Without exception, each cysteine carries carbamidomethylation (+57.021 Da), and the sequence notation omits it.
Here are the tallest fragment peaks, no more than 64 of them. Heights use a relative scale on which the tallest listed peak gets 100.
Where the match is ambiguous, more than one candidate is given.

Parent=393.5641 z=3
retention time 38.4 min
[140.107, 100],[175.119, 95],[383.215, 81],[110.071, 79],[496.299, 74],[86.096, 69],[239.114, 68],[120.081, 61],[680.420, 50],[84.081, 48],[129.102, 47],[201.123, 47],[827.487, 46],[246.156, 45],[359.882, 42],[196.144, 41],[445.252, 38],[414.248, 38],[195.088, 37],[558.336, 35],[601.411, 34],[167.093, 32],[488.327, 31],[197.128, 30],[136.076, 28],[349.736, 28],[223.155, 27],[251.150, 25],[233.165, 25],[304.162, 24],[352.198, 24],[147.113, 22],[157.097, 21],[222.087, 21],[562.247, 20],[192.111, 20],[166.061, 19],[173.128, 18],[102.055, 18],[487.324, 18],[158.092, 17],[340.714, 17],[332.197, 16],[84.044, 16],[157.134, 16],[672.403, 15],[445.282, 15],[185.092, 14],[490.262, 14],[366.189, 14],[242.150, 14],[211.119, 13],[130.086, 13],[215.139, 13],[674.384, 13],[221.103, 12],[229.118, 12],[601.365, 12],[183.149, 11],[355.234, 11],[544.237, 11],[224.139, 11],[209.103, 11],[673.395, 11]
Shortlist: {"THIFK[+56.0262]IHAR": "high, 90%"}
Mods: propionylation on K5 | Chemical formula: C55H87N17O12 | Share of listed intensity explained: 49% | Cleavages seen: 8 of 8 | Source protein: 26S proteasome regulatory subunit 7 (PSMC2, P35998) | Protein positions: 352-360 | Taxon: Homo sapiens | Observed mass: 1177.670 Da | Order not fixed by the main ion series: none
Ions assigned:
[140.107, 100] <unknown>,[175.119, 95] <y(1)>,[383.215, 81] <y(3)>,[110.071, 79] <H immonium>,[496.299, 74] <y(4)>,[86.096, 69] <L/I immonium>,[239.114, 68] <b(2)>,[120.081, 61] <F immonium>,[680.420, 50] <y(5)>,[84.081, 48] <unknown>,[129.102, 47] <unknown>,[201.123, 47] <unknown>,[827.487, 46] <y(6)>,[246.156, 45] <y(2)>,[359.882, 42] <y(8)+++>,[196.144, 41] <unknown>,[445.252, 38] <unknown>,[414.248, 38] <y(6)++>,[195.088, 37] <unknown>,[558.336, 35] <unknown>,[601.411, 34] <unknown>,[167.093, 32] <unknown>,[488.327, 31] <unknown>,[197.128, 30] <unknown>,[136.076, 28] <unknown>,[349.736, 28] <unknown>,[223.155, 27] <internal-HI-CO>,[251.150, 25] <internal-HI>,[233.165, 25] <unknown>,[304.162, 24] <unknown>,[352.198, 24] <b(3)>,[147.113, 22] <unknown>,[157.097, 21] <unknown>,[222.087, 21] <unknown>,[562.247, 20] <unknown>,[192.111, 20] <y(3)++>,[166.061, 19] <unknown>,[173.128, 18] <unknown>,[102.055, 18] <unknown>,[487.324, 18] <unknown>,[158.092, 17] <y(1)-NH3>,[340.714, 17] <y(5)++>,[332.197, 16] <y(5)-NH3++>,[84.044, 16] <unknown>,[157.134, 16] <unknown>,[672.403, 15] <unknown>,[445.282, 15] <internal-IFK[+56.0262]>,[185.092, 14] <unknown>,[490.262, 14] <unknown>,[366.189, 14] <y(3)-NH3>,[242.150, 14] <unknown>,[211.119, 13] <a(2)>,[130.086, 13] <unknown>,[215.139, 13] <unknown>,[674.384, 13] <unknown>,[221.103, 12] <b(2)-H2O>,[229.118, 12] <unknown>,[601.365, 12] <unknown>,[183.149, 11] <unknown>,[355.234, 11] <unknown>,[544.237, 11] <unknown>,[224.139, 11] <unknown>,[209.103, 11] <internal-HA>,[673.395, 11] <unknown>

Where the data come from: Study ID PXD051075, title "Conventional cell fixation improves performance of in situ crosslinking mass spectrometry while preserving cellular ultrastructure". The study covers Escherichia coli and Homo sapiens. Sample details: strain: A549; material: cells; treatment: 4% formaldehyde fixation; dose: 1 mM labeling reagent; time: 30 min labeling; medium: Ham's F-12K with 10% FBS. Cleaved with trypsin. The fragmentation method was HCD, and the measurements were made on Orbitrap Eclipse.